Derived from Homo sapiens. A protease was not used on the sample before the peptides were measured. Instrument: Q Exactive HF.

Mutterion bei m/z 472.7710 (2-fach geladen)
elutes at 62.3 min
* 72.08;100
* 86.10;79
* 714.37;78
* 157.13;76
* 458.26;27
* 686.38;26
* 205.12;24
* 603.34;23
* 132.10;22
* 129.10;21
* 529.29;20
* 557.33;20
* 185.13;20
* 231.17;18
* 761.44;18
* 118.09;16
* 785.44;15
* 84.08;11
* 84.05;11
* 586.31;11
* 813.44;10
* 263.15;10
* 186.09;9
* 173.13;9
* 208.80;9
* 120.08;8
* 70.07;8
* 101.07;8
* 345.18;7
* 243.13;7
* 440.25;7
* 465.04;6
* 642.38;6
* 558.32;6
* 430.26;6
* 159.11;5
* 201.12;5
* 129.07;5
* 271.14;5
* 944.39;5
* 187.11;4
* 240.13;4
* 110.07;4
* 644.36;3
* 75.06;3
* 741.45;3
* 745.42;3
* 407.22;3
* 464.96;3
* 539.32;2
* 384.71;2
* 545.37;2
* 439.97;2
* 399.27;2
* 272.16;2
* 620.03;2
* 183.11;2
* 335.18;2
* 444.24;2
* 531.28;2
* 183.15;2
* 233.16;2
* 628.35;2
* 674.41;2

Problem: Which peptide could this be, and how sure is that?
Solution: GRMIAGQVL
P(correct): 0.99
Alternative assignments: none found

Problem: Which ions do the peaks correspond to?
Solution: 72.08 is imm. V | 84.05 is imm. Q-NH3 | 86.10 is imm. L/I | 101.07 is imm. Q | 129.07 is internal AG | 132.10 is y1 | 157.13 is internal IA-CO | 185.13 is internal IA | 186.09 is internal GQ | 231.17 is y2 | 407.22 is b8 2+ | 430.26 is a4 | 458.26 is b4 | 529.29 is b5 | 558.32 is a6 | 586.31 is b6 | 686.38 is a7 | 714.37 is b7 | 785.44 is a8 | 813.44 is b8